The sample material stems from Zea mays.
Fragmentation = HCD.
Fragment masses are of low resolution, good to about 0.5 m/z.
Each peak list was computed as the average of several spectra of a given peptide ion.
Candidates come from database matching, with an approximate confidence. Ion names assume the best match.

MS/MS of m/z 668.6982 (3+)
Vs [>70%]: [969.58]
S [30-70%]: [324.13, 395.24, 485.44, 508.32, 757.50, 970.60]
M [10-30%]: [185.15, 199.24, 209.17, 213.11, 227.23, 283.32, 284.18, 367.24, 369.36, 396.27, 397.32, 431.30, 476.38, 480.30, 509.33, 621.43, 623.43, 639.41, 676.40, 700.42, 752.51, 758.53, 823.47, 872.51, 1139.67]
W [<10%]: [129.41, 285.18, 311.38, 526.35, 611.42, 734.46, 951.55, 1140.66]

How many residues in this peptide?
It has 19 residues.

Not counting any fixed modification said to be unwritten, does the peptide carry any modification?
None to report.

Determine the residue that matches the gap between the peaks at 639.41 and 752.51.
The difference is 113.10, which corresponds to leucine or isoleucine (L/I), residue mass 113.08.

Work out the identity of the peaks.
y3: 431.30
y6: 700.42
y7: 757.50
y8: 872.51
y9: 969.58
y9²⁺: 485.44
y11: 1139.67
b2: 227.23
b5: 526.35
b6: 639.41
b7: 752.51
y9-H2O: 951.55
y9-H2O²⁺: 476.38
b2-H2O: 209.17
b4-H2O: 395.24
b5-H2O: 508.32
b6-H2O: 621.43
b7-H2O: 734.46
a2: 199.24
a6: 611.42
y9³⁺ or b3-H2O: 324.13
b4-H2O iso1: 396.27
b5-H2O iso1: 509.33
y7 iso1: 758.53
y9 iso1: 970.60
y11 iso1: 1140.66

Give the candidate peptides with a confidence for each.
EPDALLIIGLPDGPTAHFK
Confidence: very high, 99%
Other contenders: nothing close

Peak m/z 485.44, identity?
m/z 485.44 is identified as y9²⁺, representing the last 9 residues (PDGPTAHFK), charge 2+.

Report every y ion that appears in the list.
y3, y6, y7, y8, y9 and y11.

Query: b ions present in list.
b2, b5, b6 and b7.